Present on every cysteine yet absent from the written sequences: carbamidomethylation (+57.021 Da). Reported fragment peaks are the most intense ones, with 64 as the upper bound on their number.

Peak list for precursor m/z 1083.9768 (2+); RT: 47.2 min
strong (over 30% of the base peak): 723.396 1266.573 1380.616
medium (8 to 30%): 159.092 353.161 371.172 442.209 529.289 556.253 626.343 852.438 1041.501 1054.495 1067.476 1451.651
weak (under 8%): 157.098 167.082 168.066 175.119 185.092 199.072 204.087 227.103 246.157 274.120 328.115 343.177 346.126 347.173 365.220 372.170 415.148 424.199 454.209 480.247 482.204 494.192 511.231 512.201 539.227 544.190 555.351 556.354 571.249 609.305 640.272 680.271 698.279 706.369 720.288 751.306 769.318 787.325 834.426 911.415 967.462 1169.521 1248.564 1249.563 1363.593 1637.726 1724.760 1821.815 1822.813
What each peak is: PS-CO internal at 157.10, imm W at 159.09, PS-H2O internal at 167.08, y1 at 175.12, PS internal at 185.09, b2-H2O at 199.07, EP internal at 227.10, y2 at 246.16, SW internal at 274.12, b3-H2O at 328.12, b3 at 346.13, PSW-H2O internal at 353.16, PSW internal at 371.17, PDSD internal at 415.15, PSWA internal at 442.21, b5-H2O at 512.20, y4 at 529.29, PDSDE internal at 544.19, PSWAN internal at 556.25, y5-NH3 at 609.31, y5 at 626.34, b6-H2O at 698.28, y6-NH3 at 706.37, y6 at 723.40, b7-H2O at 769.32, b7 at 787.33, y7-H2O at 834.43, y7 at 852.44, y16(2+) at 911.42, y8 at 967.46, y9 at 1054.50, y10 at 1169.52, y11-H2O at 1248.56, y11-NH3 at 1249.56, y11 at 1266.57, y12-NH3 at 1363.59, y12 at 1380.62, y13 at 1451.65, y14 at 1637.73, y15 at 1724.76, y16 at 1821.82, y16 M+1 at 1822.81
Putative peptide: ESEPSWANPDSDEPPPWAR (99%)
PTMs: none
Chemical formula: C95H131N25O34
Monoisotopic mass: 2165.9290 Da
Intensity explained: 83%
Bond coverage: 15 of 18
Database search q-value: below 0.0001
Stretches of unproven order: E1-E3, P16-W17

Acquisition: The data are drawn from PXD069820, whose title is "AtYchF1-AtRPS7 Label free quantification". The sample analysed here came from Arabidopsis thaliana. Total protein from 11-day-old whole seedlings, chloroform-methanol precipitation, urea lysis, DTT/iodoacetamide, overnight tryptic digestion, C18 desalting; label-free LC-MS/MS on an Orbitrap Fusion Lumos. Experimental condition: material: whole seedlings; time: 11 days old. Cleaved with trypsin. Measured on Orbitrap Fusion Lumos (HCD).